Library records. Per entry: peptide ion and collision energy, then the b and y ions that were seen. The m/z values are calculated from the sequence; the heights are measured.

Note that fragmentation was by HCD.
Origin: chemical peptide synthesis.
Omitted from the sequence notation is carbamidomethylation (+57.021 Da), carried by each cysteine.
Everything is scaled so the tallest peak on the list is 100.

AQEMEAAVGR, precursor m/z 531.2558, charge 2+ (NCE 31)
175.12 4 y1
200.10 55 b2
232.14 13 y2
329.15 23 b3
331.21 8 y3
402.25 16 y4
460.19 1 b4
473.28 33 y5
602.33 39 y6
733.37 49 y7
862.41 100 y8

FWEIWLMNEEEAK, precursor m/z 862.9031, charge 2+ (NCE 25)
147.11 4 y1
218.15 5 y2
334.15 53 b2
347.19 3 y3
463.20 65 b3
476.24 4 y4
576.28 24 b4
605.28 4 y5
719.32 22 y6
762.36 15 b5
789.37 4 y12++
850.36 46 y7
875.45 11 b6
963.45 54 y8
1006.49 4 b7
1149.52 100 y9
1262.61 39 y10
1391.65 46 y11

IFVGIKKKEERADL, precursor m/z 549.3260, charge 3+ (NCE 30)
132.10 5 y1
247.13 1 y2
261.16 25 b2
417.25 1 b4
430.73 1 y7++
474.27 2 y4
494.77 1 y8++
558.82 6 y9++
603.31 3 y5
615.36 3 y10++
643.88 48 y11++
693.41 100 y12++
732.35 4 y6
766.94 55 y13++
860.45 5 y7
988.54 4 y8
1116.64 1 y9